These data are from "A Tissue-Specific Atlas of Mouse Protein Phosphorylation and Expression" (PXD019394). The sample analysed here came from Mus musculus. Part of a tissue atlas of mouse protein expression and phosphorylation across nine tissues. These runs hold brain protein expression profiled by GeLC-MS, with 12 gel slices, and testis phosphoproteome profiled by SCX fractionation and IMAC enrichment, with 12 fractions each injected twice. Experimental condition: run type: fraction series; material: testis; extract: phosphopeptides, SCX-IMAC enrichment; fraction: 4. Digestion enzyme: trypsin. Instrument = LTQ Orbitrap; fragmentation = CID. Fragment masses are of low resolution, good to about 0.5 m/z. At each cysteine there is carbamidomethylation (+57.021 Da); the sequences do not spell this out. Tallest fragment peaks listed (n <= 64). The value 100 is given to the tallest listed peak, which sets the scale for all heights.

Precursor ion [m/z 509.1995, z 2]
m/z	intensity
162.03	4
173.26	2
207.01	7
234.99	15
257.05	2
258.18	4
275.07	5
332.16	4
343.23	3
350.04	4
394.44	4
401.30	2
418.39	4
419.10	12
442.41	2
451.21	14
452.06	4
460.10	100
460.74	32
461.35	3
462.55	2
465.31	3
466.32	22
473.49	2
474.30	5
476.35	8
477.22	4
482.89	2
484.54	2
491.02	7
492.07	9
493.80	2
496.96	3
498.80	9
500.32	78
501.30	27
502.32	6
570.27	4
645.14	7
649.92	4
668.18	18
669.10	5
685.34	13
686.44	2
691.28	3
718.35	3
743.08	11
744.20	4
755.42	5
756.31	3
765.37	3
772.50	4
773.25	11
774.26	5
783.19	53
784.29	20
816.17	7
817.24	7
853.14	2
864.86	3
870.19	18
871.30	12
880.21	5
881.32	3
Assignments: a2 = 207.01, b2 = 234.99, y2-H2O = 257.05, y2 = 275.07, b3 = 350.04, b4-H3PO4 = 419.10, precursor-H3PO4^2 = 460.10, precursor-H2O^2 = 500.32, y5-H3PO4 = 570.27, b6-H3PO4 = 645.14, y5 = 668.18, y5 iso1 = 669.10, y6-H3PO4 = 685.34, y6-H3PO4 iso1 = 686.44, b6 = 743.08, b6 iso1 = 744.20, b7-H3PO4 = 773.25, b7-H3PO4 iso1 = 774.26, y6 = 783.19, y6 iso1 = 784.29, y7 = 870.19, y7 iso1 = 871.30
Top hit: FSDS[Phospho]PEQK
How sure: 0.99
Modifications: phosphorylation on S4 | Mass error: -0.7 ppm | Share of listed intensity explained: 62% | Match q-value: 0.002 | Protein match: Coiled-coil domain-containing protein 13 (Ccdc13, D3YV10) | Protein positions: 529-536 | Species: Mus musculus | Precursor neutral mass: 1016.384 Da | Order not fixed by the main ion series: S4-E6, Q7-K8